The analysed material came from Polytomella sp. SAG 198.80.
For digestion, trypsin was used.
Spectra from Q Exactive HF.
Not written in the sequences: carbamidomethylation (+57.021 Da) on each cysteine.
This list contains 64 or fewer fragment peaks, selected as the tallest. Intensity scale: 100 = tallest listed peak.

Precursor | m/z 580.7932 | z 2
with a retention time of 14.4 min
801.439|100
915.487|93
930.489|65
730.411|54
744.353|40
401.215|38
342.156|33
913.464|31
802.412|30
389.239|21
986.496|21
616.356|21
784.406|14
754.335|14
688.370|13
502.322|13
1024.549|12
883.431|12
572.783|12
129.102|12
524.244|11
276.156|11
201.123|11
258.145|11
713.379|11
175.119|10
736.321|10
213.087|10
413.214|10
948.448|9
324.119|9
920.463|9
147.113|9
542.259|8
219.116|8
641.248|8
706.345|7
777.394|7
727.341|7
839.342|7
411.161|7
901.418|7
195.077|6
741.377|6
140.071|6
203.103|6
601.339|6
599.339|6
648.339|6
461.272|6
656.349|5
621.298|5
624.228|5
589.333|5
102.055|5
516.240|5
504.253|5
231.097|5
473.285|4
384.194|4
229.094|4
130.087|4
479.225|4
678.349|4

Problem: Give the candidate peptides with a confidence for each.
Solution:
#1 ETEANNLLEK (prob. 0.99)

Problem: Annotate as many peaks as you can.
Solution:
- a1, 102.055
- y1-H2O, 129.102
- y1-NH3, 130.087
- y1, 147.113
- a2, 203.103
- b2-H2O, 213.087
- internal NN, 229.094
- b2, 231.097
- y2-H2O, 258.145
- y2, 276.156
- y3, 389.239
- internal ANNL, 413.214
- y4, 502.322
- y5-NH3, 599.339
- b6-H2O, 641.248
- y6-NH3, 713.379
- y6, 730.411
- b7-H2O, 754.335
- y7, 801.439
- y8-NH3, 913.464
- y8, 930.489

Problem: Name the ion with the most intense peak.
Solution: For m/z 801.439, the assignment is y7: the last 7 residues (ANNLLEK), charge 1+.

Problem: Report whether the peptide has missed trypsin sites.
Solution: It has none.

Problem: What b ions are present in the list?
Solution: b2.